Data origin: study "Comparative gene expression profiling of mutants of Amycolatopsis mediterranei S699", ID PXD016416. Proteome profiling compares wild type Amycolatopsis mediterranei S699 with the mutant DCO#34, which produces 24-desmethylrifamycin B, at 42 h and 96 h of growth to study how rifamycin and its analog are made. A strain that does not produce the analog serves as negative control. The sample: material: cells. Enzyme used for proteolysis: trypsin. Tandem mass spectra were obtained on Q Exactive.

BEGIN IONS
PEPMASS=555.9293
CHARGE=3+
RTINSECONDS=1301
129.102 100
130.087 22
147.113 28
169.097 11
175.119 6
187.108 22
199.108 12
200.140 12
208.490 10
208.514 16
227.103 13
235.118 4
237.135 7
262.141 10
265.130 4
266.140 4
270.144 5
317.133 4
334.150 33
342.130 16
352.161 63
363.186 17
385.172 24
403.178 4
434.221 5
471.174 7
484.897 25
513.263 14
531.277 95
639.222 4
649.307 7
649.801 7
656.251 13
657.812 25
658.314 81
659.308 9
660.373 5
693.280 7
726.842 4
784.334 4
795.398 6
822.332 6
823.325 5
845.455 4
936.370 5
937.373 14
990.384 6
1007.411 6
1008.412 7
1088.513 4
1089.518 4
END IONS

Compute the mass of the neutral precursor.
Evaluating 3 × (m/z − 1.00728) gives 1664.766 Da.

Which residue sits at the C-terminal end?
Residue: lysine (K).

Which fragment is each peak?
[(147.113, "y1"), (262.141, "y2"), (363.186, "y3"), (434.221, "y4"), (531.277, "y5"), (266.140, "y5 2+"), (1088.513, "y10"), (657.812, "y12 2+"), (352.161, "b3"), (693.280, "b6"), (822.332, "b7"), (936.370, "b8"), (1007.411, "b9"), (129.102, "y1-H2O"), (130.087, "y1-NH3"), (513.263, "y5-H2O"), (649.307, "y12-NH3 2+"), (334.150, "b3-H2O"), (990.384, "b9-NH3"), (187.108, "a2"), (169.097, "int. PA"), (199.108, "int. PE-CO"), (200.140, "int. AK"), (227.103, "int. PE"), (235.118, "int. HP"), (237.135, "int. VH"), (270.144, "int. PAT"), (342.130, "int. PED"), (385.172, "int. PATD"), (471.174, "int. PEDE"), (656.251, "int. PEDENA"), (1008.412, "b9 iso1"), (1089.518, "y10 iso1")]

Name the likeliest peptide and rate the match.
DVHPEDENAKPATDK
Certainty: near certain, 99%

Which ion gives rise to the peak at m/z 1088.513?
That peak, m/z 1088.513, is y10: the last 10 residues (DENAKPATDK), charge 1+.

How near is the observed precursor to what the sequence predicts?
m/z calculated: 555.9287. Resulting error: +1.1 ppm.

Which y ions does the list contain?
y1, y2, y3, y4, y5, y10 and y12.

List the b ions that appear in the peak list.
b3, b6, b7, b8 and b9.